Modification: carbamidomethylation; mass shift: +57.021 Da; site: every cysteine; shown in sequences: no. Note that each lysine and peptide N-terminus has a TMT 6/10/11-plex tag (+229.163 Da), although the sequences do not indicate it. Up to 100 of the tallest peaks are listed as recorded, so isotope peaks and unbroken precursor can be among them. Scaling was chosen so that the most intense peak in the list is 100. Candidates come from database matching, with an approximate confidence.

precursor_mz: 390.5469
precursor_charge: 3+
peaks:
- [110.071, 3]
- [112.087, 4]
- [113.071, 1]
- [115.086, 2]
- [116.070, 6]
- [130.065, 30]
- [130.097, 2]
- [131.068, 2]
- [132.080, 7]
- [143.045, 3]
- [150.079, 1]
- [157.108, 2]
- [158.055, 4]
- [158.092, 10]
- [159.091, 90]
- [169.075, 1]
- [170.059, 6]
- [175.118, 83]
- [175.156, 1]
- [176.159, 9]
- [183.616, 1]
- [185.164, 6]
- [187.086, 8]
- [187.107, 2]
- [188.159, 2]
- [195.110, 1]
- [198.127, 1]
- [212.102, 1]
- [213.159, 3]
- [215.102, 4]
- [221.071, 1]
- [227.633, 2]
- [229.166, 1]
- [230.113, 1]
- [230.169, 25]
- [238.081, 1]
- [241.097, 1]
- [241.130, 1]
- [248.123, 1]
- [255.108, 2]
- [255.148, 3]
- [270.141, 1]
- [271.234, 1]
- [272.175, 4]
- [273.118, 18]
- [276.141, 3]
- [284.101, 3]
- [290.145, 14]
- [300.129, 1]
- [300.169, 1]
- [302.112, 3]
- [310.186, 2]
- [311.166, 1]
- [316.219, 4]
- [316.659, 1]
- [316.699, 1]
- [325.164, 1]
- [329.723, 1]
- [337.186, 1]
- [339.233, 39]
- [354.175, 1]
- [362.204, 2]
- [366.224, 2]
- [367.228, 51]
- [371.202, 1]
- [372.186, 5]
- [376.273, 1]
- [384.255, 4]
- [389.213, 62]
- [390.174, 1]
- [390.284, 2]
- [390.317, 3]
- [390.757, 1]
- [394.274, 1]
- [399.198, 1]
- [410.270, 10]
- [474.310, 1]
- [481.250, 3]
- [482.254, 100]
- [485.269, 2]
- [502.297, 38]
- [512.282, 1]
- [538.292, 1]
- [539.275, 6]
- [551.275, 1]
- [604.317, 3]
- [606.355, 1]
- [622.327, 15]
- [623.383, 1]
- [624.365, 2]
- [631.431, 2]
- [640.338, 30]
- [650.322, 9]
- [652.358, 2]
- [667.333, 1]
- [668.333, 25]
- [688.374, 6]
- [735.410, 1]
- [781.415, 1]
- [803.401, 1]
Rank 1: HDWIVDR
How sure: highly likely
Formula: C50[13C]4H81N14[15N]O14; Monoisotopic mass: 1168.6192 Da; Precursor mass error: -0.3 ppm; Explained intensity: 70%; Cleavages seen: 6 of 6; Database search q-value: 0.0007; Organism: Nematostella vectensis; Neutral mass: 1168.619 Da; Residues whose order the peaks leave open: none
Annotation: 110.071: Imm-H; 112.087: Imm-R-NH3; 157.108: y1-H2O; 158.092: y1-NH3; 159.091: Imm-W; 175.118: y1; 185.164: int(IV-CO); 187.107: int(VD-CO); 195.110: y3++; 213.159: int(IV); 215.102: int(VD); 230.169: intact tag; 272.175: int(WI-CO); 273.118: y2-NH3; 290.145: y2; 300.169: int(WI); 302.112: int(DW); 339.233: a1; 367.228: b1; 371.202: y3-H2O; 372.186: y3-NH3; 482.254: b2; 485.269: y4-NH3; 502.297: y4; 640.338: a3; 650.322: b3-H2O; 668.333: b3; 688.374: y5; 781.415: b4; 803.401: y6

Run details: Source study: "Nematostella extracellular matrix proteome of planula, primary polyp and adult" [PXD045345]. The sample originates from Nematostella vectensis. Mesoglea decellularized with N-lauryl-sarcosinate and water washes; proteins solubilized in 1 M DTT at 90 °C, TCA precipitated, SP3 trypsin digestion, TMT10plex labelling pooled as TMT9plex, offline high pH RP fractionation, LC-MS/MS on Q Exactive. Sample details: material: decellularized mesoglea (extracellular matrix). The proteins underwent trypsin digestion. Acquisition instrument: Q Exactive.